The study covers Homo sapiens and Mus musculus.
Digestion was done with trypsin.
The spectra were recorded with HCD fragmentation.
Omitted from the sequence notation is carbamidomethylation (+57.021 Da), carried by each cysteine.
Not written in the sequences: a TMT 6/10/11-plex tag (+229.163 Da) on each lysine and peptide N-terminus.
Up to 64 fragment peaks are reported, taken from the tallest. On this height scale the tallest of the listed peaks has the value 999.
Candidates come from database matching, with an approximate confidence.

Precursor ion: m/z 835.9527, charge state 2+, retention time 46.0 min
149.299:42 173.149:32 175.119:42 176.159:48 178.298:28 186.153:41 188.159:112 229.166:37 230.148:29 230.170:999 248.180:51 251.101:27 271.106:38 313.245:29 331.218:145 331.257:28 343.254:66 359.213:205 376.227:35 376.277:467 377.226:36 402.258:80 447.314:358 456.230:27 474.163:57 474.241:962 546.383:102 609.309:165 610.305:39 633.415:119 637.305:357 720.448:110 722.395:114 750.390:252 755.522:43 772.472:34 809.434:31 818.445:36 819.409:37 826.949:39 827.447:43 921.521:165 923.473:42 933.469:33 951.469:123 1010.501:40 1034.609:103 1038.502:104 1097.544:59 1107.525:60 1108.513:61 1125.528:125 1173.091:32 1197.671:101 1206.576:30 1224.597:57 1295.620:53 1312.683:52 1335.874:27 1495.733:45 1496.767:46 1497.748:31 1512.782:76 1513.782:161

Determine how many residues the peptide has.
It has 11 residues.

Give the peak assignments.
376.28 (y1) | 447.31 (y2) | 546.38 (y3) | 633.42 (y4) | 720.45 (y5) | 921.52 (y7) | 1034.61 (y8) | 1197.67 (y9) | 359.21 (b1) | 474.24 (b2) | 637.31 (b3) | 750.39 (b4) | 951.47 (b6) | 1038.50 (b7) | 1125.53 (b8) | 1224.60 (b9) | 456.23 (b2-H2O) | 819.41 (b5-H2O) | 1107.53 (b8-H2O) | 1108.51 (b8-NH3) | 331.22 (a1) | 609.31 (a3) | 722.40 (a4) | 923.47 (a6) | 1010.50 (a7) | 826.95 (p-H2O^2) | 827.45 (p-NH3^2) | 230.17 (cleaved tag)

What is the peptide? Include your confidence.
EDYLSNSSVAK, 99%

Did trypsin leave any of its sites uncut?
No missed cleavages.